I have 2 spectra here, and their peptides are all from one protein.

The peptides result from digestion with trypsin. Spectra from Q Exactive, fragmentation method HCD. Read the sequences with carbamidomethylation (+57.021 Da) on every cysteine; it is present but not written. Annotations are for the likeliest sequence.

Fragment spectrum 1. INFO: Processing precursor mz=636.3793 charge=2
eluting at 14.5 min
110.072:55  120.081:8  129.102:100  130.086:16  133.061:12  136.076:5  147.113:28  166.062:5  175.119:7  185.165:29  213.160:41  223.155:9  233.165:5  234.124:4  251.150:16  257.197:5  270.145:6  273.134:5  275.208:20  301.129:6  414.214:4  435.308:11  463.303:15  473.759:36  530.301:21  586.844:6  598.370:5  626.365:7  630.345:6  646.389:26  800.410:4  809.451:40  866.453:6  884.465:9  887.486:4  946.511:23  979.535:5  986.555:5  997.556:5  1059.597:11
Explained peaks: 147.113 -> y1 +K | 275.208 -> y2 +K | 646.389 -> y7 | 809.451 -> y8 +Y | 946.511 -> y9 +H | 473.759 -> y9^2 | 1059.597 -> y10 +L | 530.301 -> y10^2 | 586.844 -> y11^2 +L | 213.160 -> b2 +VL | 463.303 -> b4 +LH | 626.365 -> b5 +Y | 884.465 -> b9 | 997.556 -> b10 +I | 129.102 -> y1-18 | 130.086 -> y1-17 | 257.197 -> y2-18 | 866.453 -> b9-18 | 979.535 -> b10-18 | 185.165 -> a2 | 435.308 -> a4 | 598.370 -> a5 | 223.155 -> internal-LH-28 | 251.150 -> internal-LH | 273.134 -> internal-HY-28 | 301.129 -> internal-HY | 414.214 -> internal-LHY | 110.072 -> imm(H) | 136.076 -> imm(Y)
Shortlist:
- VLLHYGGGSIKK, very high, 99%

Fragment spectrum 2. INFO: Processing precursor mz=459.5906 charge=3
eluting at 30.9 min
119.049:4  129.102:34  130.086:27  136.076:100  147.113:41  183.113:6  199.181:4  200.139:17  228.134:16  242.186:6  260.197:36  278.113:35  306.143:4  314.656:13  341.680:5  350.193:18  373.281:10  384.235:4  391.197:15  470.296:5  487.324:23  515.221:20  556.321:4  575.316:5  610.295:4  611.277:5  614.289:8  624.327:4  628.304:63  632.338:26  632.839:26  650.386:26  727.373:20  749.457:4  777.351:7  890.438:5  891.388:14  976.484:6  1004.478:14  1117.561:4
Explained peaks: 147.113 -> y1 +K | 260.197 -> y2 +L | 373.281 -> y3 +I | 487.324 -> y4 +N | 650.386 -> y5 +Y | 749.457 -> y6 +V | 575.316 -> y9^2 +RED | 632.338 -> y10^2 +N | 228.134 -> b2 +LN | 384.235 -> b3 +R | 628.304 -> b5 +ED | 314.656 -> b5^2 | 727.373 -> b6 +V | 890.438 -> b7 +Y | 1004.478 -> b8 +N | 1117.561 -> b9 +I | 129.102 -> y1-18 | 130.086 -> y1-17 | 242.186 -> y2-18 | 470.296 -> y4-17 | 610.295 -> b5-18 | 611.277 -> b5-17 | 306.143 -> b5-17^2 | 200.139 -> a2 | 976.484 -> a8 | 278.113 -> internal-YN | 391.197 -> internal-YNI | 515.221 -> internal-NRED | 136.076 -> imm(Y) | 632.839 -> y10^2 M+1
Shortlist:
- LNREDVYNILK, very high, 99%

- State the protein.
  Iron-containing alcohol dehydrogenase (Cthe_0101, A3DBL3, Acetivibrio thermocellus).

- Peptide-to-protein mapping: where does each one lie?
  VLLHYGGGSIKK (33-44), LNREDVYNILK (376-386).

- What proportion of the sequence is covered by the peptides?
  In residues: 23 of 389, or 6%.